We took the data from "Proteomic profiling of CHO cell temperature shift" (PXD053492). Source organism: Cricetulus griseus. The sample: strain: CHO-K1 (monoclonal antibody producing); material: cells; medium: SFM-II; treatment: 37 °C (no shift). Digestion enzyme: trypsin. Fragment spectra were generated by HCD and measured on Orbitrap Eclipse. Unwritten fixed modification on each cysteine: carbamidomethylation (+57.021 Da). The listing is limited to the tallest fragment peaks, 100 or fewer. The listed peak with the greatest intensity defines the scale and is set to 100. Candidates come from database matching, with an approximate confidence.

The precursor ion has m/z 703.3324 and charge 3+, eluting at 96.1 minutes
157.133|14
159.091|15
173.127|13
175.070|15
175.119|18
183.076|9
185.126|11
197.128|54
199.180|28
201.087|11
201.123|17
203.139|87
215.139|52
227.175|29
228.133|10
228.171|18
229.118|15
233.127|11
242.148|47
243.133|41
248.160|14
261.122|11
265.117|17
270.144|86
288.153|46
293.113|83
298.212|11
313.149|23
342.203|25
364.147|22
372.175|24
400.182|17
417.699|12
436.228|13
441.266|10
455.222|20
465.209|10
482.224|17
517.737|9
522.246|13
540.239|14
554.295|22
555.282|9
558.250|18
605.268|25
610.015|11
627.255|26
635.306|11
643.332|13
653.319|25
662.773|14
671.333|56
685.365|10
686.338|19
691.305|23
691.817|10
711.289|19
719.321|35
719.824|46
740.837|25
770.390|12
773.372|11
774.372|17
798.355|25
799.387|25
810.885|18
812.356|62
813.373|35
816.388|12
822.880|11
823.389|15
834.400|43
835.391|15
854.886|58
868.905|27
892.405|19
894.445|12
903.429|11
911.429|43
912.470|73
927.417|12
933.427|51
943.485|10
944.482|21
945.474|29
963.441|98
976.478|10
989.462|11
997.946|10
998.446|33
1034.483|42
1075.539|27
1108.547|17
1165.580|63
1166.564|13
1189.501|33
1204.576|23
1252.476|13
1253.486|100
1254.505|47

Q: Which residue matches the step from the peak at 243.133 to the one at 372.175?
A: The gap comes to 129.042. The residue that fits is glutamate (E), residue mass 129.043.

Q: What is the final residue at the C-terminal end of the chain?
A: R = arginine.

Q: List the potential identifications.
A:
* LEELWLDRNPMCDNFR (confidence 90%)

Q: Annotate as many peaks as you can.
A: 175.119: y1, 436.228: y3, 711.289: y5, 605.268: y9^2, 662.773: y10^2, 719.321: y11^2, 812.356: y12^2, 868.905: y13^2, 933.427: y14^2, 997.946: y15^2, 243.133: b2, 372.175: b3, 671.333: b5, 653.319: b5-18, 215.139: a2, 159.091: imm W, 719.824: y11^2 13C

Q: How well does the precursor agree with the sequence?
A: Computed m/z 703.3278, giving +6.6 ppm error.

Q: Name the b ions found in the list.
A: b2, b3 and b5.

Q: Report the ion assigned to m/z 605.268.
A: m/z 605.268 is due to y9^2, that is, the last 9 residues (RNPMCDNFR), charge 2+.